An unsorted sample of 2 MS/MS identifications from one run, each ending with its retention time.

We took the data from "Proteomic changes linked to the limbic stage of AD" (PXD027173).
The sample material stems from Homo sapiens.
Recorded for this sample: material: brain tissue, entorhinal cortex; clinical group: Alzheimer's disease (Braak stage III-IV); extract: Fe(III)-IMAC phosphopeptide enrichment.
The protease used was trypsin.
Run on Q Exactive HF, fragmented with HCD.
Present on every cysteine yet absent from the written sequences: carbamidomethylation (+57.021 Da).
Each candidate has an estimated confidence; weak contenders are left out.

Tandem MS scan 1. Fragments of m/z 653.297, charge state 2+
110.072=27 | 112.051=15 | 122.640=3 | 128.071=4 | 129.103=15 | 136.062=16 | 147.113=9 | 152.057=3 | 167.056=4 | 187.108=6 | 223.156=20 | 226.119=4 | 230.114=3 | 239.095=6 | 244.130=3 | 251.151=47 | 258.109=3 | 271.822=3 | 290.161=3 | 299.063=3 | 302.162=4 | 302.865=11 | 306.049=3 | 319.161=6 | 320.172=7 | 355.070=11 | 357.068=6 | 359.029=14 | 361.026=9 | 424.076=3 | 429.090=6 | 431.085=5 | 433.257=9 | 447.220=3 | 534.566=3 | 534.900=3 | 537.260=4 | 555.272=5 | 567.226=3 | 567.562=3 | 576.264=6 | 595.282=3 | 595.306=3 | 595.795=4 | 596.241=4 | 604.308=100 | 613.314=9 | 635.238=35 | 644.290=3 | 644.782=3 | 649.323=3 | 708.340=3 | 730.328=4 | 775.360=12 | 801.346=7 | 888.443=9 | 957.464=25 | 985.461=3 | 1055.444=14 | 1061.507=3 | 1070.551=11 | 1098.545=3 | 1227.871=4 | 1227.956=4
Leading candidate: HLS(+79.97)IAQEQGDK, 99%
Ions assigned:
ion	m/z
imm(H)	110.072
y(1)-H2O	129.103
y(1)	147.113
a(2)	223.156
QE-CO internal	230.114
y(2)-H2O	244.130
b(2)	251.151
QE internal	258.109
y(3)	319.161
b(3)-H3PO4	320.172
b(4)-H3PO4	433.257
y(4)	447.220
y(5)	576.264
parent-H3PO4++	604.308
parent-H2O++	644.290
parent-NH3++	644.782
b(6)	730.328
y(7)	775.360
y(8)	888.443
y(9)-H3PO4	957.464
y(9)	1055.444
b(10)-H3PO4	1061.507
y(10)-H3PO4	1070.551
tR = 29.3 min

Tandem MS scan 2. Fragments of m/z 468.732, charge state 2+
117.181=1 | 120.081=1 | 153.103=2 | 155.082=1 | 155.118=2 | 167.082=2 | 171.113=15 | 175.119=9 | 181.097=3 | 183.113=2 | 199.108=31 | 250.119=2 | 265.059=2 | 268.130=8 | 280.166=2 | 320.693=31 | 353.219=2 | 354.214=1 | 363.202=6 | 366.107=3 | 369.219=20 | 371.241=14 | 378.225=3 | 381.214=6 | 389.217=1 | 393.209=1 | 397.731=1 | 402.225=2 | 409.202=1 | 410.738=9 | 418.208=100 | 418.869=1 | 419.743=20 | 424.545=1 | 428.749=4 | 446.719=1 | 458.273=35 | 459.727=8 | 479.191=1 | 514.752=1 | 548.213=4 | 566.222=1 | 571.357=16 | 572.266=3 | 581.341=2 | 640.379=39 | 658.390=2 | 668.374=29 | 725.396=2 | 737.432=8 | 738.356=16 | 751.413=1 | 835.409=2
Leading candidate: TPS(+79.97)ISPVR, 99%
Ions assigned:
ion	m/z
a(2)	171.113
y(1)	175.119
b(2)-H2O	181.097
b(2)	199.108
PS(+79.97) internal	265.059
b(3)-H3PO4	268.130
y(6)-H3PO4++	320.693
y(3)-NH3	354.214
b(3)	366.107
y(7)-H3PO4++	369.219
y(3)	371.241
b(4)-H3PO4	381.214
y(7)-H2O++	409.202
y(7)++	418.208
parent-H3PO4++	419.743
y(4)	458.273
parent-H2O++	459.727
b(4)	479.191
b(5)-H2O	548.213
b(5)	566.222
y(5)	571.357
y(6)-H3PO4	640.379
y(7)-H3PO4	737.432
y(6)	738.356
y(7)	835.409
tR = 49.6 min